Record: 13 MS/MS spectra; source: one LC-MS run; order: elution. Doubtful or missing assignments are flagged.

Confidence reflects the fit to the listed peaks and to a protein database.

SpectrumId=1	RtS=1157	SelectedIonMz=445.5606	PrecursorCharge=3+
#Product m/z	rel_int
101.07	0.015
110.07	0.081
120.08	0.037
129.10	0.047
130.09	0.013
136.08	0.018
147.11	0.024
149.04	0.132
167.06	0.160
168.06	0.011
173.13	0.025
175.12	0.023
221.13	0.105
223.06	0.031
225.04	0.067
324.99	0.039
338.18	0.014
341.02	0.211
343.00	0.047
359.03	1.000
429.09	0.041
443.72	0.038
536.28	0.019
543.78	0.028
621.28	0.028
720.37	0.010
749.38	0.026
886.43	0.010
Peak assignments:
y1	147.11
y6	621.28
y7	749.38
y8	886.43
y8^2	443.72
y10^2	543.78
y1-H2O	129.10
y1-NH3	130.09
a2	221.13
imm. H	110.07
imm. F	120.08
Possible peptides:
1) TFSLHKNGSSEK | 0.90
Molecular formula: C57H91N17O20
Observed mass: 1333.660 Da

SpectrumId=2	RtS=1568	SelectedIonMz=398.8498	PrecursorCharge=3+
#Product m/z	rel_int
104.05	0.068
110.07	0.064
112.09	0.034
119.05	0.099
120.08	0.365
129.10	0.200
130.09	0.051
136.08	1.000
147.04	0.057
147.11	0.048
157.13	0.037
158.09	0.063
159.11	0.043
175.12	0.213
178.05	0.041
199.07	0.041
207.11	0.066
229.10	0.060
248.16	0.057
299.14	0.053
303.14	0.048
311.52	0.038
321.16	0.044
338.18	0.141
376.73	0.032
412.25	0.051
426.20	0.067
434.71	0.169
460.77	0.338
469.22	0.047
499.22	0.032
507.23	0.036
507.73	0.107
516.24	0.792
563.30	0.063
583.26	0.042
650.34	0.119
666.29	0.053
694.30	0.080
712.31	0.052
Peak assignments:
y1	175.12
y2	338.18
y3	469.22
y4	583.26
y5	712.31
y6^2	434.71
y7^2	516.24
y1-NH3	158.09
y2-NH3	321.16
y5-H2O	694.30
y6-NH3^2	426.20
y7-H2O^2	507.23
y7-NH3^2	507.73
a2	299.14
imm. M	104.05
imm. R-NH3	112.09
imm. Y	136.08
Possible peptides:
1) YYRENMYR | 0.99
Molecular formula: C53H75N15O15S
Observed mass: 1193.528 Da

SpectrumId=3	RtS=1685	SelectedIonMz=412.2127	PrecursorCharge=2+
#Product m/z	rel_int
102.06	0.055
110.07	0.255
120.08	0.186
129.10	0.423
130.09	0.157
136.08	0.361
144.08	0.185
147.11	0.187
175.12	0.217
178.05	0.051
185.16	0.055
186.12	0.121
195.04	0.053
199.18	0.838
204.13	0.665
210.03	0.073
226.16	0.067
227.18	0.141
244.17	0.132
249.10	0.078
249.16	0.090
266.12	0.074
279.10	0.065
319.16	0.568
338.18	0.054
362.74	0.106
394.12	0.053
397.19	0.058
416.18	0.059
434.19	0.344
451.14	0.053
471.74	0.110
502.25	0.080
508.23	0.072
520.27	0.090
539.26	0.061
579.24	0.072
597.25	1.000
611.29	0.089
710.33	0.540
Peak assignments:
y1	147.11
y2	204.13
y3	319.16
y4	434.19
y5	597.25
y6	710.33
b2	227.18
y1-H2O	129.10
y1-NH3	130.09
y2-H2O	186.12
y4-H2O	416.18
y5-H2O	579.24
a2	199.18
internal YD	279.10
internal YDD	394.12
internal YDDG	451.14
imm. Y	136.08
Possible peptides:
1) ILYDDGK | 0.99
Molecular formula: C37H58N8O13
Observed mass: 822.411 Da

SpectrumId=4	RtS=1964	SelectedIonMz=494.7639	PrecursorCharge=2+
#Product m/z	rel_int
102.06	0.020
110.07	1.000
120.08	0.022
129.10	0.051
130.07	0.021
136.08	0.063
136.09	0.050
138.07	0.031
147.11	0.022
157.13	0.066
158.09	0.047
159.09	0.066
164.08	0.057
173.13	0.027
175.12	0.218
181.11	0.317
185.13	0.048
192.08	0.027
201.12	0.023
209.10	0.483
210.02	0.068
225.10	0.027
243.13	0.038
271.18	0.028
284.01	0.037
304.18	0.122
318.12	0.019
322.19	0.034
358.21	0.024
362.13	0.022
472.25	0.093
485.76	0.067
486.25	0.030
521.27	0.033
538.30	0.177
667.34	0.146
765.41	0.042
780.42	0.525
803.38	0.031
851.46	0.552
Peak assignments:
y1	175.12
y4	538.30
y5	667.34
y6	780.42
y7	851.46
b2	209.10
b3	322.19
y1-NH3	158.09
y2-NH3	271.18
y3-NH3	358.21
y4-NH3	521.27
b3-H2O	304.18
a2	181.11
precursor-H2O^2	485.76
precursor-NH3^2	486.25
internal AL-CO	157.13
internal SL-CO	173.13
internal AL	185.13
internal SL	201.12
internal LE	243.13
imm. E	102.06
imm. H	110.07
imm. Y	136.08
Possible peptides:
1) HALEYSLR | 0.99
Molecular formula: C44H69N13O13
Observed mass: 987.513 Da

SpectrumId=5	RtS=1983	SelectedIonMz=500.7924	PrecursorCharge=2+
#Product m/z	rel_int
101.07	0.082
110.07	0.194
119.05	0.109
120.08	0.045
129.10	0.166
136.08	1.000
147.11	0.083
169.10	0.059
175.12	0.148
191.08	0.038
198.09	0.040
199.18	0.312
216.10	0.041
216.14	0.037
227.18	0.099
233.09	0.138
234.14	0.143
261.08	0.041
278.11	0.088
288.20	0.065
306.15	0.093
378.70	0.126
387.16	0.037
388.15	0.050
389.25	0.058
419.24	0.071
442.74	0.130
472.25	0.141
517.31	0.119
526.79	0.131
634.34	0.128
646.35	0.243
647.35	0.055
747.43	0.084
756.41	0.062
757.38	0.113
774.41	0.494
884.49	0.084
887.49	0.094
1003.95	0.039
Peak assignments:
y1	175.12
y2	288.20
y3	389.25
y4	517.31
y5	646.35
y6	774.41
y7	887.49
b2	227.18
y6-NH3	757.38
y6-H2O^2	378.70
a2	199.18
imm. Q	101.07
Possible peptides:
1) LLQEQTLR | 0.99
Molecular formula: C43H77N13O14
Observed mass: 999.570 Da

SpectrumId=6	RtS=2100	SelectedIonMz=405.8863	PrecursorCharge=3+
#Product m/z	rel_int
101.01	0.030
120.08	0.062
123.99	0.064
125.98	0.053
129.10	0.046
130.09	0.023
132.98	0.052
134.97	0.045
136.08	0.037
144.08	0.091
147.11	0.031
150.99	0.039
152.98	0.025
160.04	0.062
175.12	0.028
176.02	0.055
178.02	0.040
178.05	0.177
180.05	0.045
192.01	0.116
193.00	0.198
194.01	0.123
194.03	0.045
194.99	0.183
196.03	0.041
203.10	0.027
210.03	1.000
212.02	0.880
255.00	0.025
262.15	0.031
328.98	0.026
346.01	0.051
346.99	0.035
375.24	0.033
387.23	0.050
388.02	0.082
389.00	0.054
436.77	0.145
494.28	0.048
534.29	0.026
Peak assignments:
y1	175.12
y2	262.15
y3	375.24
y6^2	387.23
y7^2	436.77
y8^2	494.28
Possible peptides:
1) NNDVRLELSR | 0.90
Molecular formula: C49H86N18O18
Observed mass: 1214.637 Da

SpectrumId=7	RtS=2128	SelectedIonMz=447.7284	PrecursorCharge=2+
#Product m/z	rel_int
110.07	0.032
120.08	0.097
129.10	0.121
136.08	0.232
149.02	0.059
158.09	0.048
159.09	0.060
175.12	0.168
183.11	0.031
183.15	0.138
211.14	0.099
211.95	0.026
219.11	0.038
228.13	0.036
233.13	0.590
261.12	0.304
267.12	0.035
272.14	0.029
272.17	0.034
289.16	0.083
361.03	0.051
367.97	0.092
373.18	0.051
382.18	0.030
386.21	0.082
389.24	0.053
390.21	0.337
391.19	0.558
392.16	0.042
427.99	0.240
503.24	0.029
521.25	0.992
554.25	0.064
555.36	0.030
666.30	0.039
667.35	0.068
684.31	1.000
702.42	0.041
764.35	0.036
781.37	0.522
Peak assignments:
y1	175.12
y3	289.16
y4	390.21
y5	521.25
y6	684.31
y7	781.37
y7^2	391.19
b2	211.14
y1-NH3	158.09
y3-NH3	272.14
y4-NH3	373.18
y5-H2O	503.24
y6-H2O	666.30
y7-H2O^2	382.18
a2	183.15
internal PY-CO	233.13
internal PY	261.12
internal PYM	392.16
imm. Y	136.08
Possible peptides:
1) IPYMTGGR | 0.99
Molecular formula: C39H63N11O11S
Observed mass: 893.442 Da

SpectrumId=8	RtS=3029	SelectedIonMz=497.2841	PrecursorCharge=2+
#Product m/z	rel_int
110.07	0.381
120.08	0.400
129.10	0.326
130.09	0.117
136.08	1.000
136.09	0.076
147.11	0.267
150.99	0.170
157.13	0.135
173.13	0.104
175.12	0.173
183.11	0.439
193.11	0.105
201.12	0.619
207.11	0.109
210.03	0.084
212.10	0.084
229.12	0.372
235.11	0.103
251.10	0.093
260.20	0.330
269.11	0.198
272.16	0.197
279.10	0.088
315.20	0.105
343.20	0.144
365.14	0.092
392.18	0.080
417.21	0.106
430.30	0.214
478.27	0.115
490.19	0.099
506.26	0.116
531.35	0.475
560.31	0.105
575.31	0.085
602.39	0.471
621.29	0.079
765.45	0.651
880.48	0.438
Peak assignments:
y1	147.11
y2	260.20
y4	430.30
y5	531.35
y6	602.39
y7	765.45
y8	880.48
b2	229.12
b3	392.18
b6	621.29
y1-H2O	129.10
y1-NH3	130.09
a2	201.12
internal YA-CO	207.11
internal YA	235.11
internal DY-CO	251.10
internal TGL	272.16
internal DY	279.10
internal ATGL	343.20
imm. Y	136.08
Possible peptides:
1) LDYATGLLK | 0.99
Molecular formula: C46H76N10O14
Observed mass: 992.554 Da

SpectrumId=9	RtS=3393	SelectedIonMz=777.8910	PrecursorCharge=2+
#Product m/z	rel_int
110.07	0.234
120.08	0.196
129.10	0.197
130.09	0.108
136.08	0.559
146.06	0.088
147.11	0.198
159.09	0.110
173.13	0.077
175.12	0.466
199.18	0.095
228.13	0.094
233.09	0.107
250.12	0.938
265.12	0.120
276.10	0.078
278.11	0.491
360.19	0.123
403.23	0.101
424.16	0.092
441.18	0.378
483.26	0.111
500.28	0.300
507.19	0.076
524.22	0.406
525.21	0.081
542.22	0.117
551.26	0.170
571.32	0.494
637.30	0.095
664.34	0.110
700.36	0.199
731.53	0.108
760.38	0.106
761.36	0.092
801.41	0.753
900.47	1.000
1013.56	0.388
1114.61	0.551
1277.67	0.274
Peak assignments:
y1	175.12
y3	403.23
y4	500.28
y5	571.32
y6	700.36
y7	801.41
y8	900.47
y9	1013.56
y10	1114.61
y11	1277.67
b2	278.11
b3	441.18
b4	542.22
y4-NH3	483.26
b4-H2O	524.22
b5-H2O	637.30
a2	250.12
internal YT	265.12
imm. Y	136.08
Possible peptides:
1) NYYTIVTEAPLDR | 0.99
Molecular formula: C70H107N17O23
Observed mass: 1553.767 Da

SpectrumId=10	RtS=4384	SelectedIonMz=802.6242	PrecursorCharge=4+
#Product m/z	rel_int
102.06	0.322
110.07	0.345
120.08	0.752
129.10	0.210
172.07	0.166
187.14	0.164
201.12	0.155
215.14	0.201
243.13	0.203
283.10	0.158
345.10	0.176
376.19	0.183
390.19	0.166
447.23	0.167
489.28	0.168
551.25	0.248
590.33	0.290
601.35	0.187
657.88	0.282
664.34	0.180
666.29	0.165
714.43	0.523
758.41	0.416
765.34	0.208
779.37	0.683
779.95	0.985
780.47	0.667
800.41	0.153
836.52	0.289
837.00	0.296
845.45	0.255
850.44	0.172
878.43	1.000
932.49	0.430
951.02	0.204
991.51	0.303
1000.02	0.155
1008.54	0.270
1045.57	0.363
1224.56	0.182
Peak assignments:
y3	447.23
y10	1224.56
b7	800.41
b15^2	878.43
y1-H2O	129.10
imm. E	102.06
imm. H	110.07
imm. F	120.08
Possible peptides:
1) ATKLEQEFTEC[+57.0215]FSAIVEGDSFEEIYHK | 0.60
Observed mass: 3206.468 Da

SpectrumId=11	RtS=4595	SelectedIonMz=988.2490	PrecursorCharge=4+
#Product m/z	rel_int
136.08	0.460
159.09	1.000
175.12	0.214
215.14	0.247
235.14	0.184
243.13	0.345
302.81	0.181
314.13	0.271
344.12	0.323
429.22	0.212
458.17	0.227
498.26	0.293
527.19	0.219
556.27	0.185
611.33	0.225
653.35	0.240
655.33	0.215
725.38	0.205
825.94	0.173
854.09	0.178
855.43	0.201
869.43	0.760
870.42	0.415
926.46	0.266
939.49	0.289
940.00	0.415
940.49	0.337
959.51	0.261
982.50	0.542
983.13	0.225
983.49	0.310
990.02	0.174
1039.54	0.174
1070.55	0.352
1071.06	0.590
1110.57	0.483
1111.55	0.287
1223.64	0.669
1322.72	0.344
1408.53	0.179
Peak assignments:
y1	175.12
y5	653.35
y7	869.43
y8	982.50
y9	1110.57
y10	1223.64
y11	1322.72
y16^2	939.49
y18^2	1070.55
b2	243.13
b3	429.22
b7	855.43
b8	926.46
b9	1039.54
a2	215.14
internal PTD	314.13
internal PMD	344.12
internal NPMD	458.17
internal PTDLA	498.26
internal PTDLAI	611.33
imm. Y	136.08
imm. W	159.09
y16^2 M+1	940.00
y18^2 M+1	1071.06
Possible peptides:
1) LEWPTDLAINPMDNSLYVLDNNVVLQISENHQVR | 0.90
Molecular formula: C174H273N47O56S
Observed mass: 3948.967 Da

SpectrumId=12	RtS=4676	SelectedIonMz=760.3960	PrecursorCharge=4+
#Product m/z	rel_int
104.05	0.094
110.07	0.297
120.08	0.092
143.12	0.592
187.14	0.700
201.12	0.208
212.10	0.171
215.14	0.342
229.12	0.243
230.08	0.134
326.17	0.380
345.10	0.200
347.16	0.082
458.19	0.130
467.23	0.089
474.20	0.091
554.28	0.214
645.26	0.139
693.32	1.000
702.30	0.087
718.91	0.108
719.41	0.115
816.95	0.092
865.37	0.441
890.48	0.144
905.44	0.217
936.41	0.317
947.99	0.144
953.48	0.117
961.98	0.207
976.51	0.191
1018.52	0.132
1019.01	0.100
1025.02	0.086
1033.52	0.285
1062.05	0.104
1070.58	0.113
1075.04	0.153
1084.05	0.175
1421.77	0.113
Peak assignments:
y3	467.23
y5	693.32
y5^2	347.16
y7	865.37
y8	936.41
b2	215.14
b13^2	718.91
a2	187.14
internal PLD	326.17
internal PLDID	554.28
imm. H	110.07
b13^2 M+1	719.41
Possible peptides:
1) TLLETLLVHSLDTPLDIDIAGDPEYER | 0.60
Observed mass: 3037.555 Da

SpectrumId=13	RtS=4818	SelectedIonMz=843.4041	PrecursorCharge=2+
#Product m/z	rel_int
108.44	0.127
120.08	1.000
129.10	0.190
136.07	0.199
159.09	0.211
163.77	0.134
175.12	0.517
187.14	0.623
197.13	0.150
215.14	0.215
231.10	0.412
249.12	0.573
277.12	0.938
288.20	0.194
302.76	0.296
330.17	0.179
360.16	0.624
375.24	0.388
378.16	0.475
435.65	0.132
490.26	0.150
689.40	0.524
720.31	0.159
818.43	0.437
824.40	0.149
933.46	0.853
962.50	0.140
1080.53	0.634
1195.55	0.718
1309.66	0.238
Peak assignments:
y1	175.12
y2	288.20
y7	689.40
y8	818.43
y9	933.46
y10	1080.53
y11	1195.55
b2	277.12
b3	378.16
b3-H2O	360.16
a2	249.12
internal TI-CO	187.14
internal TI-H2O	197.13
internal TI	215.14
internal ET	231.10
internal TID	330.17
imm. F	120.08
Possible peptides:
1) FETIDFDESSGAVLR | 0.99
Molecular formula: C74H112N18O27
Observed mass: 1684.794 Da

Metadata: The study covers Mus musculus and Rattus norvegicus. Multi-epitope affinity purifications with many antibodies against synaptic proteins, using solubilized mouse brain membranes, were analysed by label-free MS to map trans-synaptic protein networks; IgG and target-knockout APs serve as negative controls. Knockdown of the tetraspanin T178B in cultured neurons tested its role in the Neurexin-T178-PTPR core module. The digesting enzyme was trypsin.